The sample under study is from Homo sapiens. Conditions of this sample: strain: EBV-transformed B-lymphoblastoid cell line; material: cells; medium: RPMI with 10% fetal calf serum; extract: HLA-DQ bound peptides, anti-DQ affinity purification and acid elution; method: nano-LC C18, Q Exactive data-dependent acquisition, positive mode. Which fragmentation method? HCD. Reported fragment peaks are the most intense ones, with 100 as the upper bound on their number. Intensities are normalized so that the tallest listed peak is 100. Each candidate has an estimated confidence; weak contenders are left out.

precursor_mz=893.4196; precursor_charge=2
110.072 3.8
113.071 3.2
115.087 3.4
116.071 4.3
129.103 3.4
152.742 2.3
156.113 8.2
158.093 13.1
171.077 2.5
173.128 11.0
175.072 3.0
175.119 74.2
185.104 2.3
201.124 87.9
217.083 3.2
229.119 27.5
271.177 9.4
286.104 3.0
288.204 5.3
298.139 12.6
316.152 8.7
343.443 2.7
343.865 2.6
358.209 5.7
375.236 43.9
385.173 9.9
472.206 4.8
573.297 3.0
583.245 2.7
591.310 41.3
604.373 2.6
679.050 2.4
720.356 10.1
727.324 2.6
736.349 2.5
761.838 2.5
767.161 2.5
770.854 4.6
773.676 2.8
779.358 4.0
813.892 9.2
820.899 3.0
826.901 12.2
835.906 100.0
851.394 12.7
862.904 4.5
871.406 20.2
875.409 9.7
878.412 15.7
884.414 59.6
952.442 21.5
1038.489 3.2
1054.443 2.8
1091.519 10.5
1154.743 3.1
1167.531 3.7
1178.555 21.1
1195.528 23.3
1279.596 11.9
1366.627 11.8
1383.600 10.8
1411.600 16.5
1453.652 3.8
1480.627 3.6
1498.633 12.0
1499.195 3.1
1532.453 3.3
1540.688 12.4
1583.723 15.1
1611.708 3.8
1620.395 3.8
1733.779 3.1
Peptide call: DISSSTSRTMESESLR, secure, 99%
Formula: C69H120N22O31S | Share of listed intensity explained: 82% | From protein: Toll-like receptor 7 (TLR7, Q9NYK1) | Position in protein: 607-622 | Measured neutral mass: 1784.825 Da | Residues whose order the peaks leave open: S4-R8, S12-E13
Interpreted peaks: 158.093: y1-NH3, 175.072: int SS, 175.119: y1, 201.124: a2, 217.083: int ES, 229.119: b2, 271.177: y2-NH3, 288.204: y2, 298.139: b3-H2O, 316.152: b3, 358.209: y3-NH3, 375.236: y3, 385.173: b4-H2O, 472.206: b5-H2O, 573.297: y5-H2O, 591.310: y5, 720.356: y6, 770.854: y14-NH3++, 779.358: y14++, 826.901: y15-H2O++, 835.906: y15++, 851.394: y7, 884.414: p-H2O++, 952.442: y8, 1091.519: y9-NH3, 1167.531: a11, 1178.555: y10-NH3, 1195.528: b11, 1279.596: y11-NH3, 1366.627: y12-NH3, 1383.600: a13, 1411.600: b13, 1453.652: y13-NH3, 1480.627: b14-H2O, 1498.633: b14, 1540.688: y14-NH3, 1583.723: a15, 1611.708: b15